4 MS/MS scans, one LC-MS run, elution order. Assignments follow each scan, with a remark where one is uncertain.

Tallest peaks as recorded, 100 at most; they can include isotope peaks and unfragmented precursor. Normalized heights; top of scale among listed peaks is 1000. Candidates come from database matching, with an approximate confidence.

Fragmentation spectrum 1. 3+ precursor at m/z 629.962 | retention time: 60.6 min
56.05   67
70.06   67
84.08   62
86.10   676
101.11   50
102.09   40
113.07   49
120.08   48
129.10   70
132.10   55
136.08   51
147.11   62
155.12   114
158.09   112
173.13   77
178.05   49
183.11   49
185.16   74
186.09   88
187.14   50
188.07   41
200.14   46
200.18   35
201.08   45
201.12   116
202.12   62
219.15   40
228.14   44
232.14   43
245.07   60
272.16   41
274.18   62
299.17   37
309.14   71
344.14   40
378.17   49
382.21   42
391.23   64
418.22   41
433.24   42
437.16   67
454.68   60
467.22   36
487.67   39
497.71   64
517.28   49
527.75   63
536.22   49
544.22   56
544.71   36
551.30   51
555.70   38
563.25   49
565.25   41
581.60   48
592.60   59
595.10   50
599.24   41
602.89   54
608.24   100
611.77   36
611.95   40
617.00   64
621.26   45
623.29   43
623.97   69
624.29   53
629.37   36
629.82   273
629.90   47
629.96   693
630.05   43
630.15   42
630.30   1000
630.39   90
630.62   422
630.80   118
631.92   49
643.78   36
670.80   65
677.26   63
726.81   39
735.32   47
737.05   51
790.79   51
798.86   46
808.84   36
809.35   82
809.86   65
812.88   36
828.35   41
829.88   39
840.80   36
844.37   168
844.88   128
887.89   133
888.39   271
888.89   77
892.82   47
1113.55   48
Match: LSAFETGEVDQVGVPSSK with a calcium ion in place of two protons (+37.947 Da) (unlocalised), 0.35
Fragment assignments:
70.06 imm(P)
84.08 imm(K-NH3)
86.10 imm(L/I)
101.11 imm(K)
120.08 imm(F)
129.10 y1-H2O
147.11 y1
173.13 a2
183.11 b2-H2O
201.12 b2
272.16 b3
418.22 y4
563.25 y16+++
611.77 y12-NH3++
624.29 prec-NH3+++
629.96 prec+++
630.30 prec+++ 13C
670.80 y13++
726.81 y14-NH3++
735.32 y14++
808.84 y15++
844.37 y16++
887.89 y17++
888.39 y17++ 13C
888.89 y17++ 13C2

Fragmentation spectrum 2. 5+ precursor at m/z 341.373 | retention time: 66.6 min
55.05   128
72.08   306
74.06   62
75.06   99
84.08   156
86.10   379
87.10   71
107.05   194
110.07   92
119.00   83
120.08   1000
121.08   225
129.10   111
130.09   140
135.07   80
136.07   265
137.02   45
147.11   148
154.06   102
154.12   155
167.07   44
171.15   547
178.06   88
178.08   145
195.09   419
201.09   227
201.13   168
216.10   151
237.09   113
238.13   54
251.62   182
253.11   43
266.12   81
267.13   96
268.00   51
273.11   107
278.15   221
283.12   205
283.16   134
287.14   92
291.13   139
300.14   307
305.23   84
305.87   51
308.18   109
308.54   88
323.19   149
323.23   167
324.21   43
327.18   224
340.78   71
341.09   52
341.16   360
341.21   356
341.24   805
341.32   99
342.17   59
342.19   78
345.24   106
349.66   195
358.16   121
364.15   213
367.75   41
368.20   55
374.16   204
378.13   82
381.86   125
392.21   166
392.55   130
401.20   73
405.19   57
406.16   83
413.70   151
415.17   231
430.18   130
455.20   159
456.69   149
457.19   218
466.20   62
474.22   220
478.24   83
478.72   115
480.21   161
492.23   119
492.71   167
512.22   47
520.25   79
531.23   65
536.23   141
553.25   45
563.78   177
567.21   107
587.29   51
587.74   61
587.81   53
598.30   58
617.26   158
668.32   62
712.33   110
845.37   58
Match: unidentified

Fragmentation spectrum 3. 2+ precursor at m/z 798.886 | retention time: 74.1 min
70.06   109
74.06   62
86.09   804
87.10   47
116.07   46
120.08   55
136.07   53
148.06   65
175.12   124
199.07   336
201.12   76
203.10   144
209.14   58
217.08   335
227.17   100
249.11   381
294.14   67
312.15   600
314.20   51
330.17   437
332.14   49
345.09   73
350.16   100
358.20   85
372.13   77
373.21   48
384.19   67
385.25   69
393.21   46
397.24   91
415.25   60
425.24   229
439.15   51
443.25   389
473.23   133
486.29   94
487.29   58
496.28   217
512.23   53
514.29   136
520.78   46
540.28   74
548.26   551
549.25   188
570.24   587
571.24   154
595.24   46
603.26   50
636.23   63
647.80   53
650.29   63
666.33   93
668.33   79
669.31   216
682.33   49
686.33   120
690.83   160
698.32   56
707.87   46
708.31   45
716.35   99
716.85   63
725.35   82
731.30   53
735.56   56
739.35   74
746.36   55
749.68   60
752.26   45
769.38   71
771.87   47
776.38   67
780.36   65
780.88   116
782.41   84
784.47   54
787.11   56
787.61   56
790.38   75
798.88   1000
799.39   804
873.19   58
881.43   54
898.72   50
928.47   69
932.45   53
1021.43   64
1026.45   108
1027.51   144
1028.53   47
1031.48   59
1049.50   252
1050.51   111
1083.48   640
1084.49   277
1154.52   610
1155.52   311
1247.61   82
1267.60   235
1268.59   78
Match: ESIIAGDIEVPTTTE, carrying a sodium ion in place of a proton (+21.982 Da) at an undetermined site, 0.90
Fragment assignments:
70.06 imm(P)
74.06 imm(T)
86.09 imm(L/I)
87.10 imm(L/I) 13C
199.07 b2-H2O
203.10 internal-TT
217.08 b2
227.17 internal-II
249.11 y2
312.15 b3-H2O
330.17 b3
332.14 y3-H2O
350.16 y3
385.25 internal-SIIA
425.24 b4-H2O
443.25 b4
486.29 a5
496.28 b5-H2O
514.29 b5
548.26 y5
708.31 b7
776.38 y7
790.38 prec-NH3++
932.45 b9-H2O
1026.45 y9
1031.48 b10-H2O
1049.50 b10
1050.51 b10 13C
1083.48 y10
1084.49 y10 13C
1154.52 y11
1155.52 y11 13C
1247.61 b12
1267.60 y12
1268.59 y12 13C

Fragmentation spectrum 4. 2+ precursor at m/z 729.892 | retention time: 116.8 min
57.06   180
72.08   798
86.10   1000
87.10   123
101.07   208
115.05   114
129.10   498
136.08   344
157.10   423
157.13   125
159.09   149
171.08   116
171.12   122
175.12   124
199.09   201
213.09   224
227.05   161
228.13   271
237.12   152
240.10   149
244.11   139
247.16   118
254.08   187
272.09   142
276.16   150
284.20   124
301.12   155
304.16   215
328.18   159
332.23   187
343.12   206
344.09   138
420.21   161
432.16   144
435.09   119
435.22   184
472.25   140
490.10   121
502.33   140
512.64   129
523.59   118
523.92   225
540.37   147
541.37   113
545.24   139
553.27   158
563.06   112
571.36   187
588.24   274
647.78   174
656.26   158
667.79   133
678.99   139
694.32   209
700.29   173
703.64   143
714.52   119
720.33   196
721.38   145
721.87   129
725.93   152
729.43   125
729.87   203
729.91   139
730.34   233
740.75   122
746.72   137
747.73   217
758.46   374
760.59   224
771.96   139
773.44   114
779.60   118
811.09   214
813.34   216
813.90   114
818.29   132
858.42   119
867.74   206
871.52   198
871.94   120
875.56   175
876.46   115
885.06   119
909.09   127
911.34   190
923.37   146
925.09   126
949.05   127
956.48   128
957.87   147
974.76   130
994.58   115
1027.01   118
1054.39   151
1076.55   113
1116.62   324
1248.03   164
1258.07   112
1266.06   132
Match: (+43.01)-IADNMLQQLLTR, 0.85
Fragment assignments:
86.10 imm(L/I)
87.10 imm(L/I) 13C
129.10 a1
157.10 b1
175.12 y1
228.13 b2
276.16 y2
502.33 y4
588.24 b5
721.38 prec-NH3++
758.46 y6
871.52 y7
1116.62 y9

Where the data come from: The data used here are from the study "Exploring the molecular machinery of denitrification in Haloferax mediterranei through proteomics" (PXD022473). organism=Haloferax mediterranei ATCC 33500. Sample details: strain: R-4 (ATCC 33500); material: membrane fraction (detergent micelles); genotype: wild type; treatment: anaerobic with 50 mM nitrate (denitrifying); time: 6 days anaerobic incubation; medium: 20% salt water with 0.5% yeast extract; extract: Triton X-100 solubilised membrane proteins; method: reversed-phase peptide LC, positive ESI QTOF, Auto MS/MS. Proteins were subjected to digestion with trypsin. Fragmented using CID.